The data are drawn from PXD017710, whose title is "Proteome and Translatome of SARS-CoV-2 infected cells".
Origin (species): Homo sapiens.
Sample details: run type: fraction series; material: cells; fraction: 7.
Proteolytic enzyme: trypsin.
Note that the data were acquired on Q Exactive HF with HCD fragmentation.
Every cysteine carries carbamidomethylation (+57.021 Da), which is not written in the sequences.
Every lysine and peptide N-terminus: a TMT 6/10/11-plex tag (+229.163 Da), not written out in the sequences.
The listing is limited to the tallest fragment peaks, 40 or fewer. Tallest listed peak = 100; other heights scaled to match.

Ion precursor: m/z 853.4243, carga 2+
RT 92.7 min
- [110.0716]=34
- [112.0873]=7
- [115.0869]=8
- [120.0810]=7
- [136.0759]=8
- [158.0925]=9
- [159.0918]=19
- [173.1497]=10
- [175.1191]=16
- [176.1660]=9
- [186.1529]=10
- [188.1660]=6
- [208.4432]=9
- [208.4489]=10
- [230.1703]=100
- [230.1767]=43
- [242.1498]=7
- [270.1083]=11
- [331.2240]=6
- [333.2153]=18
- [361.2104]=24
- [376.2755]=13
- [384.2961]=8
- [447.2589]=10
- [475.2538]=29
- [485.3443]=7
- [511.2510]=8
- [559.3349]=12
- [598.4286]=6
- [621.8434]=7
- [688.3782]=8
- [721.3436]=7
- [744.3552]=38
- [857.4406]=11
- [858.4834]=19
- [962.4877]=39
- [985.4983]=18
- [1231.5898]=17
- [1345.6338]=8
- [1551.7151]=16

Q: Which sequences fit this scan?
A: MNPGDLQWMTAGR 99%

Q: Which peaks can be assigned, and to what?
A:
* 112.0873 = immonium R-NH3
* 158.0925 = y(1)-NH3
* 159.0918 = immonium W
* 175.1191 = y(1)
* 230.1703 = intact tag
* 242.1498 = int. LQ
* 270.1083 = int. PGD
* 333.2153 = a(1)
* 361.2104 = b(1)
* 447.2589 = a(2)
* 475.2538 = b(2)
* 511.2510 = int. PGDLQ
* 721.3436 = y(6)
* 744.3552 = b(5)
* 857.4406 = b(6)
* 962.4877 = y(8)
* 985.4983 = b(7)
* 1231.5898 = y(11)
* 1345.6338 = y(12)

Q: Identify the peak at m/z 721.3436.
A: You are looking at y(6) at m/z 721.3436, which corresponds to the last 6 residues (WMTAGR), charge 1+.

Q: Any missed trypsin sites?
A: The peptide contains none.